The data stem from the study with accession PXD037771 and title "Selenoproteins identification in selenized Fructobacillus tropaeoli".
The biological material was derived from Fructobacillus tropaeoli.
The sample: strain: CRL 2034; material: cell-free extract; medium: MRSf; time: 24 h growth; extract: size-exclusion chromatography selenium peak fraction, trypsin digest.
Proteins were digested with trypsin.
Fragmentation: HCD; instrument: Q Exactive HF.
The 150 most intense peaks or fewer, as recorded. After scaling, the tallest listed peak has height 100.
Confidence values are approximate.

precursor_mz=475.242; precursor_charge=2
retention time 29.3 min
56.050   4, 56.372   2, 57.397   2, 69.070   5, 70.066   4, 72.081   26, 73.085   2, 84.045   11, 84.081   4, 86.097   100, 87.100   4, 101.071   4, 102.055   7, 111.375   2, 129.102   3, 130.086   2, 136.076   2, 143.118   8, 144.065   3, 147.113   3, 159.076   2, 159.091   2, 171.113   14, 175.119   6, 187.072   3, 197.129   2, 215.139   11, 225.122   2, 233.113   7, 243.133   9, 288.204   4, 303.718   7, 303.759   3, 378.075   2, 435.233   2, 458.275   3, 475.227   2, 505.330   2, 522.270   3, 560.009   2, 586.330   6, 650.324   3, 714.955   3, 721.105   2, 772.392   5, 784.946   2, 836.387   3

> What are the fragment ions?
mz,ion
175.119,y1+
288.204,y2+
435.233,y3+
522.270,y4+
650.324,y6+
836.387,y8+
171.113,b2+
586.330,y6-CH4SO+
772.392,y8-CH4SO+
143.118,a2+
159.076,internal-AS
187.072,internal-GE
84.045,immonium E-H2O
86.097,immonium L/I
102.055,immonium E
87.100,immonium L/I isotope

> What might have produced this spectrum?
IGEGASM(ox)LR
P(correct): 0.99
Runners-up: none